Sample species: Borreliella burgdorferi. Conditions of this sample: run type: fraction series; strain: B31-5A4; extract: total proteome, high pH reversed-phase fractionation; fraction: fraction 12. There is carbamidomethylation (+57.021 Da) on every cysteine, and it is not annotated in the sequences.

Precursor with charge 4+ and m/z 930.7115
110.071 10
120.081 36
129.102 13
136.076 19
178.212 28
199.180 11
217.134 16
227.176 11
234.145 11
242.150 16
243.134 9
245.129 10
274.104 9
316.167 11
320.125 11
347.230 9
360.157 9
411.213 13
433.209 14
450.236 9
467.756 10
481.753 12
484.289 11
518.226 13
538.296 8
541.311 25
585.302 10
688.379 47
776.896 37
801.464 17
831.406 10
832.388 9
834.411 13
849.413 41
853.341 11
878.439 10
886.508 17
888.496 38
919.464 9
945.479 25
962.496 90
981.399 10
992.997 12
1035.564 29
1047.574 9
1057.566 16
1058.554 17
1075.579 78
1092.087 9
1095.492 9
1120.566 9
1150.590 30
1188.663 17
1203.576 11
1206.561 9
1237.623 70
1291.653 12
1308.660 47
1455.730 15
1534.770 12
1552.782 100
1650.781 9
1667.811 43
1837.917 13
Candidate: [+42.0106]-ISDKNTYLILQMGTDFGIDPFASDFSIFGHISK
Match confidence: 0.99
Modifications: acetylation on the N-terminus
Formula: C171H255N39O52S
Share of listed intensity explained: 61%
Cleavages seen: 17 of 32
Order not shown by the fragments: I1-S2, D3-D15, G17-I18, S32-K33
Peaks accounted for: 234.15 (y2+); 347.23 (y3+); 484.29 (y4+); 541.31 (y5+); 688.38 (y6+); 801.46 (y7+); 888.50 (y8+); 1035.56 (y9+); 1150.59 (y10+); 1237.62 (y11+); 1308.66 (y12+); 1455.73 (y13+); 1552.78 (y14+); 776.90 (y14++); 1667.81 (y15+); 834.41 (y15++); 1837.92 (y17+); 919.46 (y17++); 993.00 (y18++); 243.13 (b2+); 129.10 (y1-H2O+); 1534.77 (y14-H2O+); 1650.78 (y15-NH3+); 199.18 (internal LI-CO); 217.13 (internal PF-CO); 227.18 (internal LI); 242.15 (internal LQ); 245.13 (internal PF); 274.10 (internal GTD); 316.17 (internal PFA); 320.13 (internal DFG); 360.16 (internal DPF); 433.21 (internal DFGI); 518.23 (internal PFASD); 110.07 (imm. H); 120.08 (imm. F); 136.08 (imm. Y)